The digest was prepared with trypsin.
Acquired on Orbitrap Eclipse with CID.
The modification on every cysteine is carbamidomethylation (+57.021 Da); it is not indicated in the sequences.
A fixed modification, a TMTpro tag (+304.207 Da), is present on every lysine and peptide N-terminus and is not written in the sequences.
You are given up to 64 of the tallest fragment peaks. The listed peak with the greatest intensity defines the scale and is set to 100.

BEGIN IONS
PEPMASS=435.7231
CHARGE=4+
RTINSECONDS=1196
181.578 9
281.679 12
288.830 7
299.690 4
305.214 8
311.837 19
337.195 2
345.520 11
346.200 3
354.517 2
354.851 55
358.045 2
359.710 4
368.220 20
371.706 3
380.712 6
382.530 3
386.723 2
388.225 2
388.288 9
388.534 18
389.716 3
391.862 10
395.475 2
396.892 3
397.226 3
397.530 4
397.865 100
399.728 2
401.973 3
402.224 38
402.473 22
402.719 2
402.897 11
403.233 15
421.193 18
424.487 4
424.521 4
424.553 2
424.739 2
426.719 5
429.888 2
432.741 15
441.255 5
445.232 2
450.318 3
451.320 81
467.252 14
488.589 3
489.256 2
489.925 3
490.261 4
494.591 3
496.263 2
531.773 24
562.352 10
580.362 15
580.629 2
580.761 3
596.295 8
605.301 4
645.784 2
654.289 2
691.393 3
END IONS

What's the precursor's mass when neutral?
Applying (m/z − 1.00728) × 4 yields 1738.863 Da.

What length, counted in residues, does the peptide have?
Its length is 8 residues.

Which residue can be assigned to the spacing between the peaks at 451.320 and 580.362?
Difference 129.042, in line with glutamate (E) (residue mass 129.043).

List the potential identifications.
HRHES[+79.9663]EEK
Confidence: 99%

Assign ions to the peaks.
281.679 -> y2-H2O++, 288.830 -> b4+++, 299.690 -> b2++, 305.214 -> cleaved tag, 346.200 -> y3-H2O++, 359.710 -> b3-NH3++, 368.220 -> b3++, 389.716 -> y4-H3PO4++, 432.741 -> b4++, 451.320 -> y1, 467.252 -> b5-H3PO4++, 531.773 -> b6-H3PO4++, 562.352 -> y2-H2O, 580.362 -> y2, 580.629 -> precursor+++, 580.761 -> b6++, 596.295 -> b7-H3PO4++, 691.393 -> y3-H2O